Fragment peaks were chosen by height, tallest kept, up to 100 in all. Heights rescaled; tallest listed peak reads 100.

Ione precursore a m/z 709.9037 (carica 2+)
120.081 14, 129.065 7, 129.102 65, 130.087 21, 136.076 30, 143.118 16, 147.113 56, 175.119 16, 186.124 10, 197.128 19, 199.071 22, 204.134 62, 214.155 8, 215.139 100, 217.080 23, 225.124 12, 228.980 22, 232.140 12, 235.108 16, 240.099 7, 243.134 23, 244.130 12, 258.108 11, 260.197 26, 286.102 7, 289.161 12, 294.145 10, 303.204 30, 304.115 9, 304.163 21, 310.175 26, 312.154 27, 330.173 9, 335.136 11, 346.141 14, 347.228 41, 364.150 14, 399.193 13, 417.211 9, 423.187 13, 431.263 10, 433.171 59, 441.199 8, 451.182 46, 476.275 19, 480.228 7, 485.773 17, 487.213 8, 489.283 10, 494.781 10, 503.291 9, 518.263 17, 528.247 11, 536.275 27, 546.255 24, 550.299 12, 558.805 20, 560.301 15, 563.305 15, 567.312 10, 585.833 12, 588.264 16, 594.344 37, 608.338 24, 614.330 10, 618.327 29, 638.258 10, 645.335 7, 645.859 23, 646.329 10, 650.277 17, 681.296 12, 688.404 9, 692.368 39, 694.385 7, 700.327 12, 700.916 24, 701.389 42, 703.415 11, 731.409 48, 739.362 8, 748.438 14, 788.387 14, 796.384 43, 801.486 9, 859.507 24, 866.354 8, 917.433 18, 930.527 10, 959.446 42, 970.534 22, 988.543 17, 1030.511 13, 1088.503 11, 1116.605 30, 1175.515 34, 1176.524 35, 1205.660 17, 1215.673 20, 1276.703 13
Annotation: y1 +K 147.113 | y2 +G 204.134 | y3 +V 303.204 | y4 +Q 431.263 | y5 +E 560.301 | y6 +K 688.404 | y7 +L 801.486 | y8 +E 930.527 | y10 +FQ 1205.660 | y11 +A 1276.703 | b2 +K(me)A 214.155 | b4 +FQ 489.283 | b5 +E 618.327 | b6 +L 731.409 | b7 +K 859.507 | b8 +E 988.543 | b8^2 494.781 | b9 +Q 1116.605 | b9^2 558.805 | b10 +V 1215.673 | b10^2 608.338 | y1-18 129.102 | y1-17 130.087 | y2-18 186.124 | b2-17 197.128 | b8-18 970.534 | b8-18^2 485.773 | b9-17^2 550.299 | a6 703.415 | precursor-17^2 701.389 | int. FQEL 518.263 | imm F 120.081
ID: K(me)AFQELKEQVGK
Match confidence: 0.90
Could also be: nothing close
Matched intensity: 36%; Bonds covered: 10 of 11; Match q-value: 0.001; Measured neutral mass: 1417.793 Da; Residues whose order the peaks leave open: F3-Q4

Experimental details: The sample: organism: Metallosphaera javensis and Candidatus Micrarchaeota ARM-1; material: whole cells; treatment: co-culture with symbiont ARM-1. The proteins were cleaved with trypsin. The measurements used Orbitrap Exploris 480 as the mass spectrometer and HCD for fragmentation.